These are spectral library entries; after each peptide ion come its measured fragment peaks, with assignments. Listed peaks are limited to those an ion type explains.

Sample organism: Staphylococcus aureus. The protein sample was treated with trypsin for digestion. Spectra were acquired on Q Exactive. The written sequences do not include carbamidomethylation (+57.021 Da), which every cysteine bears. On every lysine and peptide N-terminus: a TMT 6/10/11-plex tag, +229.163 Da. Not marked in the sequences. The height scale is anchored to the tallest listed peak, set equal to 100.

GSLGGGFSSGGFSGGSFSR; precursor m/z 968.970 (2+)
374.223	100 (b2)
1450.633	99 (y16)
230.170	95 (intact tag)
175.119	66 (y1)
487.307	63 (b3)
459.312	60 (a3)
805.439	58 (b7)
120.081	57 (imm. F)
1093.547	50 (b11)
658.371	49 (b6)
287.191	47 (b1)
544.329	47 (b4)
1132.500	43 (y12)
346.228	42 (a2)
892.471	42 (b8)
777.444	39 (a7)
1563.718	38 (y17)
1393.611	37 (y15)
601.350	34 (b5)
1045.468	34 (y11)
958.437	32 (y10)
1240.614	31 (b12)
245.124	28 (y2-NH3)
1650.748	28 (y18)
979.503	26 (b9)
1212.619	25 (a12)
697.327	24 (y7)
1336.590	23 (y14)
610.294	23 (y6)
1036.525	21 (b10)
1327.647	19 (b13)
158.092	19 (y1-NH3)
Confidence in the match: 0.99

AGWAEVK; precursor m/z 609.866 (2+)
230.170	100 (intact tag)
376.276	55 (y1)
744.388	53 (b5)
475.344	34 (y2)
675.424	32 (y4)
918.525	32 (y6)
301.207	30 (b1)
358.229	28 (b2)
544.308	28 (b3)
604.387	21 (y3)
843.455	20 (b6)
273.212	20 (a1)
615.349	19 (b4)
815.462	8 (a6)
330.233	4 (a2)
159.092	4 (imm. W)
Confidence in the match: 0.99

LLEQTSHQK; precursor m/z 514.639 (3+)
110.071	100 (imm. H)
504.334	72 (y2)
376.275	58 (y1)
585.380	52 (b3)
641.392	44 (y3)
230.170	43 (intact tag)
486.324	33 (y2-H2O)
713.439	31 (b4)
456.338	27 (b2)
343.254	23 (b1)
901.519	20 (b6)
814.486	20 (b5)
487.307	19 (y2-NH3)
728.424	18 (y4)
883.508	17 (b6-H2O)
101.071	14 (imm. Q)
796.476	13 (b5-H2O)
225.098	8 (int. SH)
315.259	8 (a1)
829.473	8 (y5)
685.445	7 (a4)
873.524	7 (a6)
102.055	6 (imm. E)
557.387	6 (a3)
786.492	6 (a5)
197.103	5 (int. SH-CO)
Confidence in the match: 0.99

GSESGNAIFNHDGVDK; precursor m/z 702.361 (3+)
832.399	100 (b7)
647.392	65 (y4)
761.362	55 (b6)
110.072	53 (imm. H)
762.419	49 (y5)
376.275	48 (y1)
945.483	38 (b8)
899.478	36 (y6)
230.170	29 (intact tag)
491.302	28 (y2)
120.081	24 (imm. F)
804.404	16 (a7)
1206.595	15 (b10)
1013.521	14 (y7)
647.321	14 (b5)
253.093	13 (int. HD)
1160.589	13 (y8)
1092.552	12 (b9)
503.266	12 (b3)
1143.564	11 (y8-NH3)
590.298	9 (b4)
1458.679	8 (b12)
590.371	8 (y3)
917.489	8 (a8)
996.494	7 (y7-NH3)
252.109	6 (int. NH)
1441.651	6 (b12-NH3)
733.367	5 (a6)
881.467	5 (y6-H2O)
1343.652	5 (b11)
367.136	5 (int. NHD)
696.356	4 (parent-H2O^3)
172.072	4 (int. GN)
1515.698	4 (b13)
514.204	4 (int. FNHD)
Confidence in the match: 0.99

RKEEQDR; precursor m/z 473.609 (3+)
175.119	100 (y1)
1244.700	73 (b6)
467.605	30 (parent-H2O^3)
1227.675	18 (b6-NH3)
230.170	15 (intact tag)
112.087	11 (imm. R-NH3)
1001.614	10 (b4)
1033.547	9 (y6)
418.204	8 (y3)
872.571	7 (b3)
158.092	7 (y1-NH3)
1129.676	6 (b5)
547.247	6 (y4)
984.587	6 (b4-NH3)
973.618	5 (a4)
1112.646	4 (b5-NH3)
386.271	4 (b1)
844.576	4 (a3)
Confidence in the match: 0.99